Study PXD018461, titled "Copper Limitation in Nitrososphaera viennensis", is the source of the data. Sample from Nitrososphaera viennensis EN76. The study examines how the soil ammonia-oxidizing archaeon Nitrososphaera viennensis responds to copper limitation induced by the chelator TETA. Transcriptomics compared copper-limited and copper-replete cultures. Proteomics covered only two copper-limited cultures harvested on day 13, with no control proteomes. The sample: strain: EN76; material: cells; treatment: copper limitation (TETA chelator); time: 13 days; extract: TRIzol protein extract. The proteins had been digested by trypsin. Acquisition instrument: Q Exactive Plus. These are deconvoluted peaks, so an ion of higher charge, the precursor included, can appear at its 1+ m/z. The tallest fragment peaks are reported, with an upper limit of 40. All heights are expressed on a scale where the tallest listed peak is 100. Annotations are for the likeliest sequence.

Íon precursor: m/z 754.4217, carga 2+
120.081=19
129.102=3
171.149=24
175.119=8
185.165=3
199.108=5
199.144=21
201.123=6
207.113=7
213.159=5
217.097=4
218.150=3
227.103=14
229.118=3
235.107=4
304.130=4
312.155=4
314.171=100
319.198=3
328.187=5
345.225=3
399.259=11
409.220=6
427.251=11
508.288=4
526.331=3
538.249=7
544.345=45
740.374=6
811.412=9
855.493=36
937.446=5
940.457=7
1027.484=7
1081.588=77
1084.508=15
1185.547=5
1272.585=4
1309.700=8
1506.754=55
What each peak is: 218.150 y2, 319.198 y3, 544.345 y5, 855.493 y8, 1081.588 y10, 1309.700 y12, 199.144 b2, 314.171 b3, 427.251 b4, 129.102 y1-H2O, 201.123 y2-NH3, 526.331 y5-H2O, 171.149 a2, 399.259 a4, 199.108 internal PE-CO, 227.103 internal PE, 229.118 internal DL, 312.155 internal PVD, 328.187 internal VDL, 538.249 internal PEPVD
Leading candidate: VVDLPEPVDPKTAK
ID confidence: firm
Mods: none
Chemical formula: C68H114N16O22
Calculated mass: 1506.8294 Da
Precursor error: -0.3 ppm
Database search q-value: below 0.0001
Order not fixed by the main ion series: P5-E6, P7-D9, P10-K11, A13-K14